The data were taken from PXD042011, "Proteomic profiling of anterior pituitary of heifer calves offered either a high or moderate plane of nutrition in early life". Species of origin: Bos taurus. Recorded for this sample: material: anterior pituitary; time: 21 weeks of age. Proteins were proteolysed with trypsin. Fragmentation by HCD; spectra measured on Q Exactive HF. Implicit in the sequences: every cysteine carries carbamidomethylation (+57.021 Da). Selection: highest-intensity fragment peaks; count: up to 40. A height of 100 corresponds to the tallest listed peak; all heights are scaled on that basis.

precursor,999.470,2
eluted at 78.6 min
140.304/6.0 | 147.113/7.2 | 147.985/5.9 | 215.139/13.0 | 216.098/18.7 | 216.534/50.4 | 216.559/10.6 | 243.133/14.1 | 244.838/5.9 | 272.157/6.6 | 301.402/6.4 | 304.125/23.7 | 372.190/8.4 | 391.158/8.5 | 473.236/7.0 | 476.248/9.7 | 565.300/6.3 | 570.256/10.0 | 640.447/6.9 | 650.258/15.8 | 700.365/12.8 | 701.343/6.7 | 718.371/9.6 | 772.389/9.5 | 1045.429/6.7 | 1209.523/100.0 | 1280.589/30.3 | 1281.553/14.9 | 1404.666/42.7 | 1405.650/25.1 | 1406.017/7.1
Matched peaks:
* 147.113 = y1+
* 650.258 = y6+
* 1209.523 = y11+
* 1280.589 = y12+
* 243.133 = b2+
* 718.371 = b6+
* 372.190 = b3-H2O+
* 473.236 = b4-H2O+
* 700.365 = b6-H2O+
* 701.343 = b6-NH3+
* 772.389 = b7-NH3+
* 215.139 = a2+
* 216.098 = int. TN
* 476.248 = int. IFTN
Match: EIFTNLAPFSEVSDDGEK
Certainty: 90%
Bonds covered: 5 of 17
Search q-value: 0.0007
Organism: Bos taurus
Residues whose order the peaks leave open: E1-I2, F3-L6, P8-V12, S13-E17